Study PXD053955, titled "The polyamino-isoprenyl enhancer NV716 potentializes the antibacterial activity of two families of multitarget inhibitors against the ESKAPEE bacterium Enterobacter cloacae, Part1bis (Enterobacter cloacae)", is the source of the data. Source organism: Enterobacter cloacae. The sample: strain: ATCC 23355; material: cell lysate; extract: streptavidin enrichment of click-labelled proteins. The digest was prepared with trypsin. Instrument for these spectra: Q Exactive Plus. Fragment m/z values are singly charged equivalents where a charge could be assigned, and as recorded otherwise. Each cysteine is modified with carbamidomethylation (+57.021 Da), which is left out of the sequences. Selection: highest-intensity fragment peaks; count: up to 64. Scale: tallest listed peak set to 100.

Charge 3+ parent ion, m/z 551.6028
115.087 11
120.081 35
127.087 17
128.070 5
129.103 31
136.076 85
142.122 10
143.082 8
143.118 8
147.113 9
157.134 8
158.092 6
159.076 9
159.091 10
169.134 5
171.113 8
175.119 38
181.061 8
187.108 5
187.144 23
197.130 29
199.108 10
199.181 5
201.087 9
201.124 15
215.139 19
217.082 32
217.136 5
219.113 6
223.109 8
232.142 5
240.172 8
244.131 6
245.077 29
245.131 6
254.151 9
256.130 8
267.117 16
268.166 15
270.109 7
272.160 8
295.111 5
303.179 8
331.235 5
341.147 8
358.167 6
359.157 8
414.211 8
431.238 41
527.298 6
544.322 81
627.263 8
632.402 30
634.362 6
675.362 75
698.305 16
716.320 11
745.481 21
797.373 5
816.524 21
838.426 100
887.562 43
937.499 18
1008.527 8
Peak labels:
175.119	y1
303.179	y2
431.238	y3
544.322	y4
675.362	y5
838.426	y6
937.499	y7
1008.527	y8
245.077	b2
158.092	y1-NH3
414.211	y3-NH3
527.298	y4-NH3
627.263	b6-H2O
698.305	b7-H2O
797.373	b8-H2O
217.082	a2
143.118	internal LG-CO
159.076	internal GT
171.113	internal LG
201.087	internal EA
217.136	internal ML-CO
245.131	internal ML
254.151	internal LGT-H2O
267.117	internal YM-CO
272.160	internal LGT
295.111	internal YM
359.157	internal GTEA
136.076	imm(Y)
ID: DELGTEAVYMLQQR
Reliability: 0.99
Next best: none
Molecular formula: C70H113N19O25S | Monoisotopic mass: 1651.7876 Da | Backbone bonds with an ion: 9 of 13